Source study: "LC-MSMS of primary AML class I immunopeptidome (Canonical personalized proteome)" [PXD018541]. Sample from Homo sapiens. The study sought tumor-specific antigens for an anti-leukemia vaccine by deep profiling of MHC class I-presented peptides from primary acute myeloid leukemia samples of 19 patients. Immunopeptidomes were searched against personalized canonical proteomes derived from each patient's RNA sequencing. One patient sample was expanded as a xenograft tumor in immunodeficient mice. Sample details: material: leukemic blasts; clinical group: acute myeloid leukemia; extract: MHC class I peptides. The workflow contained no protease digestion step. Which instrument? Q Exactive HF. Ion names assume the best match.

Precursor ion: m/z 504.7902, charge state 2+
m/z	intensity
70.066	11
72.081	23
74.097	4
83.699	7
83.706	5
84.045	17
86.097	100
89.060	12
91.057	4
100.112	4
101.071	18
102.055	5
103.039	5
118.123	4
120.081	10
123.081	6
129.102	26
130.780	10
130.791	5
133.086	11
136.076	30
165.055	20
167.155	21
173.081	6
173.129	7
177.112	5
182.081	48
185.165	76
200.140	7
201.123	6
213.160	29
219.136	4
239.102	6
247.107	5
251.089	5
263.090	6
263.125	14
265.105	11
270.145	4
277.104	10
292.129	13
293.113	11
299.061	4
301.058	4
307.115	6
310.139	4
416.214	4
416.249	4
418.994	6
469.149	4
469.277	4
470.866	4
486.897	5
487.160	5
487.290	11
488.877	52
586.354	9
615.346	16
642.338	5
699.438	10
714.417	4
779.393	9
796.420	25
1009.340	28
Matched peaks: [(182.081, "y1 +Y"), (310.139, "y2 +Q"), (796.420, "y7"), (213.160, "b2 +IV"), (586.354, "b6"), (699.438, "b7 +L"), (292.129, "y2-H2O"), (293.113, "y2-NH3"), (779.393, "y7-NH3"), (185.165, "a2"), (173.129, "int. SL-CO"), (200.140, "int. AK"), (201.123, "int. SL"), (416.214, "int. SSLQ"), (416.249, "int. KSSL"), (72.081, "Imm-V"), (84.045, "Imm-Q-NH3"), (86.097, "Imm-L/I"), (101.071, "Imm-Q"), (136.076, "Imm-Y")]
Assignment: IVAKSSLQY (confidence 0.99)
Elemental formula: C46H77N11O14 | Error: +0.7 ppm | Intensity explained: 53% | Cleavages seen: 4 of 8 | Species: Homo sapiens